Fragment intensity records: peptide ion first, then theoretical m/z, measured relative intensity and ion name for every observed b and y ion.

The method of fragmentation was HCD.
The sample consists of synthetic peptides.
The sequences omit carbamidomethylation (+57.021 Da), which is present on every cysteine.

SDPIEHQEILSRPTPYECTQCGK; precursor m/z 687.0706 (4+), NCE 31
147.113 6 y1
203.066 40 b2
204.134 11 y2
300.119 3 b3
364.165 21 y3
377.155 7 y6^2
492.223 8 y4
571.734 4 y9^2
593.271 25 y5
735.346 32 y18^3
753.302 31 y6
778.360 13 y19^3
792.351 18 y13^2
802.407 12 b14^2
816.055 18 y20^3
848.405 100 y21^3
848.893 31 y14^2
886.748 3 y22^3
905.435 20 y15^2
932.465 5 b16^2
969.956 23 y16^2
996.987 5 b17^2
1033.985 20 y17^2
1102.515 11 y18^2
1142.460 3 y9
1167.036 10 y19^2

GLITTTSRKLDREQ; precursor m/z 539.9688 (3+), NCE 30
147.076 2 y1
171.113 7 b2
284.197 3 b3
385.245 2 b4
432.220 3 y3
516.283 2 y8^2
566.807 7 y9^2
617.331 28 y10^2
667.855 100 y11^2
724.397 53 y12^2

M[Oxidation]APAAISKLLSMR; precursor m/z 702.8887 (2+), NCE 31
175.119 4 y1
219.080 14 b2
316.133 3 b3
387.170 4 b4
393.191 5 y3
458.207 7 b5
506.276 4 y4
509.808 5 y9^2
545.326 3 y10^2
571.291 5 b6
593.852 100 y11^2
619.360 6 y5
629.371 5 y12^2
658.323 5 b7
747.455 5 y6
834.487 22 y7
947.571 12 y8
1012.586 1 b10
1018.608 8 y9
1089.645 4 y10
1186.698 29 y11
1257.735 1 y12

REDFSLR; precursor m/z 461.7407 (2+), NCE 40
175.119 100 y1
286.151 11 b2
288.203 9 y2
375.235 9 y3
401.178 73 b3
522.303 61 y4
548.246 30 b4
635.278 46 b5
637.330 23 y5
748.362 14 b6
766.373 31 y6

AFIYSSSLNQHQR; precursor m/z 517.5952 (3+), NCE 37
175.119 38 y1
219.113 100 b2
303.178 47 y2
332.197 7 b3
341.673 15 y5^2
398.215 17 y6^2
440.236 57 y3
441.731 24 y7^2
485.247 25 y8^2
528.763 48 y9^2
568.295 39 y4
610.294 29 y10^2
682.338 95 y5
795.422 43 y6
882.454 47 y7
969.486 71 y8
1056.518 98 y9
1219.581 15 y10

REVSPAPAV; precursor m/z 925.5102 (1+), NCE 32
286.176 100 y3
357.213 20 y4
385.219 16 b3
454.266 36 y5
472.251 35 b4
541.298 23 y6
640.341 39 b6
808.431 31 b8

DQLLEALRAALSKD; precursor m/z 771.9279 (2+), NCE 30
244.093 100 b2
262.140 25 y2
349.172 36 y3
357.177 64 b3
462.256 11 y4
470.261 11 b4
505.785 6 b9^2
533.293 6 y5
541.304 3 b10^2
593.843 11 y11^2
599.304 6 b5
604.330 6 y6
650.385 17 y12^2
670.341 6 b6
705.409 6 b13^2
714.414 28 y13^2
760.431 14 y7
873.515 14 y8
939.526 8 b8
944.552 22 y9
1010.563 6 b9
1073.595 36 y10
1081.600 19 b10
1186.679 33 y11
1194.684 39 b11
1281.716 22 b12
1299.763 11 y12

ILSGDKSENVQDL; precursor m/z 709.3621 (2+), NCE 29
132.102 27 y1
227.175 100 b2
247.129 61 y2
314.207 13 b3
375.187 33 y3
472.738 14 b9^2
474.256 5 y4
486.256 5 b5
522.272 10 b10^2
586.301 2 b11^2
588.299 3 y5
614.351 7 b6
643.815 9 b12^2
652.820 3 y12^2
701.383 5 b7
717.341 2 y6
830.425 13 b8
932.468 4 y8
944.468 51 b9
1043.537 66 b10
1047.495 2 y9
1104.517 12 y10
1171.595 20 b11
1191.549 87 y11
1286.622 9 b12
1304.633 8 y12

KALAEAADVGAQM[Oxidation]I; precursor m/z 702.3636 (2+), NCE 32
132.102 4 y1
200.139 6 b2
279.137 100 y2
313.223 11 b3
328.192 1 b7^2
384.261 16 b4
385.706 4 b8^2
407.196 15 y3
435.240 6 b9^2
463.751 21 b10^2
478.233 3 y4
499.269 13 b11^2
513.303 18 b5
535.254 7 y5
563.299 5 b12^2
584.340 15 b6
634.323 5 y6
636.816 14 b13^2
655.377 15 b7
749.350 1 y7
770.404 32 b8
869.473 28 b9
926.494 29 b10
997.531 26 b11
1125.590 17 b12

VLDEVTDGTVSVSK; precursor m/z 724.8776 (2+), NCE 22
147.113 3 y1
213.160 29 b2
234.145 20 y2
328.187 18 b3
333.213 5 y3
420.245 16 y4
457.229 32 b4
519.314 6 y5
556.298 33 b5
618.801 8 y12^2
620.361 4 y6
657.345 7 b6
675.343 11 y13^2
677.383 16 y7
772.372 9 b7
792.410 26 y8
829.394 2 b8
893.457 100 y9
930.441 2 b9
992.526 30 y10
1029.510 4 b10
1116.542 2 b11
1121.568 16 y11
1215.610 2 b12
1236.595 62 y12
1302.642 1 b13
1349.679 2 y13